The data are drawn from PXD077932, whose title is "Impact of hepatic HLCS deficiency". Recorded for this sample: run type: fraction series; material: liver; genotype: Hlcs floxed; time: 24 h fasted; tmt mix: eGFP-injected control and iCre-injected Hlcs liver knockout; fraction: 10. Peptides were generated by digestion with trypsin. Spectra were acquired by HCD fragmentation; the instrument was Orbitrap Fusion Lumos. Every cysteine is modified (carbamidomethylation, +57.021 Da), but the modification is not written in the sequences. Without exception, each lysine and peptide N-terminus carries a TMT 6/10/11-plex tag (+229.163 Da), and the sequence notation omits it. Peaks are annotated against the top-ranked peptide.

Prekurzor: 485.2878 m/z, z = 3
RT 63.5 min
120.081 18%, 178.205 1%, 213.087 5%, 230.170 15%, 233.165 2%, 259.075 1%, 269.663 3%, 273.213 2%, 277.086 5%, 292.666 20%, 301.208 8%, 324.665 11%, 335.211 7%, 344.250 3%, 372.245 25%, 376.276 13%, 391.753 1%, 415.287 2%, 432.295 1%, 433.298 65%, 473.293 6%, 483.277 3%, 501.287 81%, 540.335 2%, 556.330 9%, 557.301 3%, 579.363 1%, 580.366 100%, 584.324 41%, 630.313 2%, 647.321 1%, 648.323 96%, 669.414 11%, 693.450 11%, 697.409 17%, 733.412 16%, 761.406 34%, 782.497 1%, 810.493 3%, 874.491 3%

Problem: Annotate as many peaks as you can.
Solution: y3+ (580.366), b4+ (648.323), b3+ (501.287), y2+ (433.298), b4-CH4SO+ (584.324), b5+ (761.406), b2+ (372.245), F immonium (120.081), b5-CH4SO+ (697.409), a5+ (733.412), tag ion (230.170), y1+ (376.276), y4+ (693.450), b1+ (301.208), a3+ (473.293), internal EM[Oxidation] (277.086), a2+ (344.250), b3-H2O+ (483.277), b6+ (874.491), b6-CH4SO+ (810.493), a1+ (273.213), y2-H2O+ (415.287), b4-H2O+ (630.313), internal EM[Oxidation]-H2O (259.075)

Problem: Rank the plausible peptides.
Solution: AAEM[Oxidation]LLFGK (prob. 99%)

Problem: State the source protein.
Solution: Enoyl-CoA delta isomerase 3, peroxisomal (Eci3, Q78JN3), residues 217 to 225 (shared; other genes: 1).

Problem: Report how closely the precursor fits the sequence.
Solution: The calculated value is m/z 485.2878, and the resulting error is 0.0 ppm.

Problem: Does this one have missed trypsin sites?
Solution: No missed sites.

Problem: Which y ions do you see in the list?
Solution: y1, y2, y3 and y4.